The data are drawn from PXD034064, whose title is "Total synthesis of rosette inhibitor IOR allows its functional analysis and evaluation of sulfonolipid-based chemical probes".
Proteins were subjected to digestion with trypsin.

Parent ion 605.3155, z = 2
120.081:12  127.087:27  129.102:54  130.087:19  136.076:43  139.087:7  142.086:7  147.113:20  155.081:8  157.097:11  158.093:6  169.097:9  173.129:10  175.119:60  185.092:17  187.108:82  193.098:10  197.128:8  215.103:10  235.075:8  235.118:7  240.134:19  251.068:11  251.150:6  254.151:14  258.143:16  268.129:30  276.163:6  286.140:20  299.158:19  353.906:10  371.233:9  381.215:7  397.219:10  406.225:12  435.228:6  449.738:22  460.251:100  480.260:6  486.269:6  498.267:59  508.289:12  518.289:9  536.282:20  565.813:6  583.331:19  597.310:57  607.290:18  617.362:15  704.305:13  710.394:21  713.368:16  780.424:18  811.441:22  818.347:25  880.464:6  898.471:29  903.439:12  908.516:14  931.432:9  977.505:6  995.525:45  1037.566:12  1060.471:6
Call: DVPSTLHPSTR
Reliability: 0.99
PTMs: none
Calculated monoisotopic mass: 1208.6149 Da
Error: +1.2 ppm
Share of listed intensity explained: 55%
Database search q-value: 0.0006
Ion assignments:
157.097,int. PS-CO
158.093,y1-NH3
175.119,y1
185.092,int. PS
187.108,a2
197.128,int. VP
215.103,b2
235.118,int. HP
251.150,int. LH
268.129,int. PST-H2O
276.163,y2
286.140,int. PST
299.158,y5++
397.219,y7-H2O++
406.225,y7++
449.738,y8++
460.251,y4
498.267,y9++
536.282,int. PSTLH
597.310,y5
710.394,y6
811.441,y7
880.464,y8-H2O
898.471,y8
995.525,y9